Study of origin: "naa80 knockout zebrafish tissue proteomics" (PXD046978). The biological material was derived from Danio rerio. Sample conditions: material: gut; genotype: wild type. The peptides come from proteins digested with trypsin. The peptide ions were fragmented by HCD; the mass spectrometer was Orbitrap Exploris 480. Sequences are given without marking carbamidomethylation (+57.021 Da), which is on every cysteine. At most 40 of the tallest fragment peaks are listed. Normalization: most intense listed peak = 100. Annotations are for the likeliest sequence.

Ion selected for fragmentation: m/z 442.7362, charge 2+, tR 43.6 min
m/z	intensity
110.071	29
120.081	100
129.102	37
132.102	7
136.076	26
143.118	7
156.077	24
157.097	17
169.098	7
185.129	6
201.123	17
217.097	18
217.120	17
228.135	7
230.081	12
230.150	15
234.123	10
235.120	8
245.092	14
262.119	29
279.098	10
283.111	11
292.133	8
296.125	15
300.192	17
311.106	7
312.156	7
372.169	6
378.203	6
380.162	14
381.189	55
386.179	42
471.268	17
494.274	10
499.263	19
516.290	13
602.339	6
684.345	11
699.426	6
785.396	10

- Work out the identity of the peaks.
  156.077 is y1, 381.189 is y4, 494.274 is y5, 785.396 is y8, 157.097 is b2, 228.135 is b3, 129.102 is a2, 110.071 is imm(H), 136.076 is imm(Y)

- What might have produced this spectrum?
  1. VGAYLPGAH (99%)

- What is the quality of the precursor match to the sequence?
  The error is +3.0 ppm relative to the theoretical m/z of 442.7349.